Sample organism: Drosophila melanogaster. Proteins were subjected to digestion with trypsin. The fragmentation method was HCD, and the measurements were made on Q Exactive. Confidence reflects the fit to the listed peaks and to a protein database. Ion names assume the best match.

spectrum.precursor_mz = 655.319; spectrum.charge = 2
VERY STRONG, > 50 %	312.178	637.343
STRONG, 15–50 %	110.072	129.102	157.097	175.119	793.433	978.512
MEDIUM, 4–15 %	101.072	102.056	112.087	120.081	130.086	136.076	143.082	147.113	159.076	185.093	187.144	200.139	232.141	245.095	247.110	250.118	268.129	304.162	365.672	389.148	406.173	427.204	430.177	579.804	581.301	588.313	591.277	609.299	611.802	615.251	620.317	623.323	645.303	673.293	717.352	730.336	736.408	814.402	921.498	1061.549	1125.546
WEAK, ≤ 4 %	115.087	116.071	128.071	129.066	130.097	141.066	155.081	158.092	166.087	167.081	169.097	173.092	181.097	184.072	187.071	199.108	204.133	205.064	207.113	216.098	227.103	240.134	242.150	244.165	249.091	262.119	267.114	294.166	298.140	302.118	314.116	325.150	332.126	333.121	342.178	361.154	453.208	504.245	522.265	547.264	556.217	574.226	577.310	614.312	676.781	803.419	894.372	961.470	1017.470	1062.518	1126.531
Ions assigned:
immonium Q	101.072
immonium H	110.072
immonium R-NH3	112.087
a2	157.097
y1-NH3	158.092
b2-H2O	167.081
y1	175.119
b2	185.093
M(ox)G internal	205.064
PM(ox) internal	245.095
b3-CH4SO	268.129
y2-H2O	294.166
PM(ox)G internal	302.118
y2	312.178
b3-H2O	314.116
b4-CH4SO	325.150
b3	332.126
M(ox)GQ internal	333.121
GQGV internal	342.178
a4	361.154
b4	389.148
y3	427.204
PM(ox)GQ internal	430.177
b5-CH4SO	453.208
b6-H2O	556.217
b6	574.226
y11-CH4SO²⁺	579.804
b7-CH4SO	609.299
y11²⁺	611.802
y5-NH3	620.317
prec-CH4SO²⁺	623.323
y5	637.343
a7	645.303
b7	673.293
y6	736.408
y7	793.433
y8	921.498
y9	978.512
y10-CH4SO	1061.549
y10	1125.546
Putative IDs: {"SPM(ox)GQGVPLDHR": 0.99}
Modifications: oxidation on M3 | Elemental formula: C54H88N18O18S | Calculated mass: 1308.6245 Da | Explained intensity: 61% | Bonds covered: 10 of 11 | From protein: RNA-binding protein spenito (nito, Q7KMJ6) | Position in protein: 203-214 | Protein's organism: Drosophila melanogaster | Precursor neutral mass: 1308.623 Da